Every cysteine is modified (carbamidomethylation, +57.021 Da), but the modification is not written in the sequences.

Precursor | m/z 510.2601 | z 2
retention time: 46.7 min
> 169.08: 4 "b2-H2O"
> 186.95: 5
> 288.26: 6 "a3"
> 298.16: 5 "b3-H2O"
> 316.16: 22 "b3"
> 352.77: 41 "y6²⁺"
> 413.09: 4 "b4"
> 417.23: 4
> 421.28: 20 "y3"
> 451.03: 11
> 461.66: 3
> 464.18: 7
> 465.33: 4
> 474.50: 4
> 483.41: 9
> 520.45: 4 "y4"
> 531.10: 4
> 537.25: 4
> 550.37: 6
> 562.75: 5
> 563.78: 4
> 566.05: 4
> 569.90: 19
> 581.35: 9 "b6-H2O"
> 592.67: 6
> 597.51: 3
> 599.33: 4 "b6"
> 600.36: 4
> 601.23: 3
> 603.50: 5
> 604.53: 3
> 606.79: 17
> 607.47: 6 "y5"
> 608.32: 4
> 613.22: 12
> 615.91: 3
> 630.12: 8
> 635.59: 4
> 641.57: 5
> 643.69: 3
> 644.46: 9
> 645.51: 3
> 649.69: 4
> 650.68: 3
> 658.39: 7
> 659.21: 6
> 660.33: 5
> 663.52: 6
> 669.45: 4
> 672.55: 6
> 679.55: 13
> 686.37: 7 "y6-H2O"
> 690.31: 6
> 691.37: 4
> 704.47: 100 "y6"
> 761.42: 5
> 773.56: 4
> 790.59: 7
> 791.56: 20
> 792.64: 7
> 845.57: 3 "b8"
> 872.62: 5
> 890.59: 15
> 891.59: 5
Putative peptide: [+27.9949]-SAEPSVFVR (45%); else S[+27.9949]AEPSVFVR (40%)
Positional isomers that this scan does not fully resolve.
Neutral mass: 1018.506 Da

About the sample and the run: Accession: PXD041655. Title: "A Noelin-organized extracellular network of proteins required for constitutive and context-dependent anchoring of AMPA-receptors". The study covers Mus musculus and Rattus norvegicus. Brain membranes solubilized in ComplexioLyte buffers, immunoprecipitated, run briefly on SDS-PAGE, silver-stained lanes cut into 2-3 sections, in-gel trypsin digestion; nanoLC C18 acetic acid/acetonitrile gradient, Orbitrap Elite positive mode, top-10 CID. Proteins were proteolysed with trypsin. Fragment ions were generated by CID. Fragments were measured at unit resolution, so match them within 0.5 m/z.